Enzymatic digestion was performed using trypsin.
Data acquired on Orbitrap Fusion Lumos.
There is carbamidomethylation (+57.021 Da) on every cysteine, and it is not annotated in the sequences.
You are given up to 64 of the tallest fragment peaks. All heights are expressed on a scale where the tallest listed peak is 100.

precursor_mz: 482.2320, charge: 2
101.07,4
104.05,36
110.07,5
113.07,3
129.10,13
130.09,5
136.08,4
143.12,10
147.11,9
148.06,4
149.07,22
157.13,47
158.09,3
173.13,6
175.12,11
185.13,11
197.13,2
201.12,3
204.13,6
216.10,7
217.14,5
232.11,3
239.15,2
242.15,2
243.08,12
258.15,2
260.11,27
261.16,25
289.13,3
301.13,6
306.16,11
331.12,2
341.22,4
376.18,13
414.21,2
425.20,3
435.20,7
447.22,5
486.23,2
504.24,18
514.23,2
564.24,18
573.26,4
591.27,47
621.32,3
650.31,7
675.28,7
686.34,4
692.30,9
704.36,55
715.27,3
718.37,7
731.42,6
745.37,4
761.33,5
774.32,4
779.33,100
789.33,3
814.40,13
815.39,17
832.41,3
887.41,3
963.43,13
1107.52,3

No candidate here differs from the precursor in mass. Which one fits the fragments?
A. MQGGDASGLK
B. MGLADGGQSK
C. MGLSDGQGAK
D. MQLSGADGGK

Choice D (MQLSGADGGK). Matched b and y ion counts: 4 for A, 3 for B, 2 for C and 10 for D.

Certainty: 99%
Ion assignments: 104.05 (imm(M)), 129.10 (y1-H2O), 130.09 (y1-NH3), 147.11 (y1), 173.13 (LS-CO internal), 201.12 (LS internal), 204.13 (y2), 216.10 (SGA internal), 232.11 (a2), 242.15 (QL internal), 243.08 (b2-NH3), 258.15 (LSG internal), 260.11 (b2), 261.16 (y3), 331.12 (SGAD internal), 376.18 (y4), 447.22 (y5), 486.23 (y6-H2O), 504.24 (y6), 573.26 (y7-H2O), 591.27 (y7), 686.34 (y8-H2O), 704.36 (y8), 814.40 (y9-H2O), 815.39 (y9-NH3), 832.41 (y9)
Apparently also in the isolation window: AISQEEMR (2+), giving 175.12 (y1), 185.13 (b2), 306.16 (y2), 435.20 (y3), 564.24 (y4), 692.30 (y5), 779.33 (y6)